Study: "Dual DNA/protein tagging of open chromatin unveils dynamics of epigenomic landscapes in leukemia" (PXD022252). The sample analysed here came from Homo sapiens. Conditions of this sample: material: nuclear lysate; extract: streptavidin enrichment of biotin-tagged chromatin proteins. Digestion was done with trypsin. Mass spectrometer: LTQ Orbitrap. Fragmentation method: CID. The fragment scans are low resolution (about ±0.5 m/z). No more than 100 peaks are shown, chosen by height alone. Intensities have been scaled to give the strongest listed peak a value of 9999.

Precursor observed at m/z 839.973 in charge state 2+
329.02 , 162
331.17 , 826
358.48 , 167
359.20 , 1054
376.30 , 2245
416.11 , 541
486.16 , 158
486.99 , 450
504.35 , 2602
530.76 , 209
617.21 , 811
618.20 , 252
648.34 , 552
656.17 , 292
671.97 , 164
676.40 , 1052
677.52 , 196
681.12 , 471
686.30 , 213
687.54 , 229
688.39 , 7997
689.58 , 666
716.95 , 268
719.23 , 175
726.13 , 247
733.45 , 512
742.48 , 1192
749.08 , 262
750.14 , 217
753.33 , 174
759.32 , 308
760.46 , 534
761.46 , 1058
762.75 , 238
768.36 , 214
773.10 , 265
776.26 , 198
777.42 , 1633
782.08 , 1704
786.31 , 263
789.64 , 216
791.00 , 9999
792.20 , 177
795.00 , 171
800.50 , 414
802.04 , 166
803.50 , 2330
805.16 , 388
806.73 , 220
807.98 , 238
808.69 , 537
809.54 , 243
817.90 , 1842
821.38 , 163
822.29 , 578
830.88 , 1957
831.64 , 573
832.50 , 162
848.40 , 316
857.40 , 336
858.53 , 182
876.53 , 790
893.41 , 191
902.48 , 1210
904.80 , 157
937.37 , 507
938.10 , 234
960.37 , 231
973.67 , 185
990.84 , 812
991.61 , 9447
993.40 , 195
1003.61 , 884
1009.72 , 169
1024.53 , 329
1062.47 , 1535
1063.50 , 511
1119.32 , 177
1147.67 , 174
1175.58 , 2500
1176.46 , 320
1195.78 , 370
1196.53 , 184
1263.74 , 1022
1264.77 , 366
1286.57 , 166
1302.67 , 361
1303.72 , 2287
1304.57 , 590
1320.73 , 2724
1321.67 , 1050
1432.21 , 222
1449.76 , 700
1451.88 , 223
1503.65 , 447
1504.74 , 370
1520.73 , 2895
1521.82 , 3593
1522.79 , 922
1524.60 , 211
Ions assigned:
| m/z | ion |
|---|---|
| 991.61 | b7 |
| 688.39 | y4 |
| 1320.73 | y10 |
| 504.35 | y2 |
| 1175.58 | b9 |
| 803.50 | y5 |
| 1303.72 | b10 |
| 376.30 | y1 |
| 830.88 | p-18^2 |
| 777.42 | b5 |
| 1062.47 | b8 |
| 902.48 | y6 |
| 359.20 | b1 |
| 676.40 | b4 |
| 1321.67 | y10 iso1 |
| 1263.74 | y9 |
| 1003.61 | y7 |
| 331.17 | a1 |
| 876.53 | b6 |
| 689.58 | y4 iso1 |
| 1304.57 | b10 iso1 |
| 648.34 | a4 |
| 416.11 | b2 |
| 1063.50 | b8 iso1 |
| 1264.77 | y9 iso1 |
| 1302.67 | y10-18 |
| 1176.46 | b9 iso1 |
| 759.32 | b5-18 |
| 677.52 | b4 iso1 |
Leading candidate: [TMT6plex]-EGPYTVDAIQK[TMT6plex] 0.99
Elemental formula: C70[13C]8H125N15[15N]2O23
Monoisotopic mass: 1677.9343 Da
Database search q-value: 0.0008
Source protein: Dystrophin (DMD, P11532)
Location: 2608-2618
Protein's organism: Homo sapiens
Order taken from the database: P3-Y4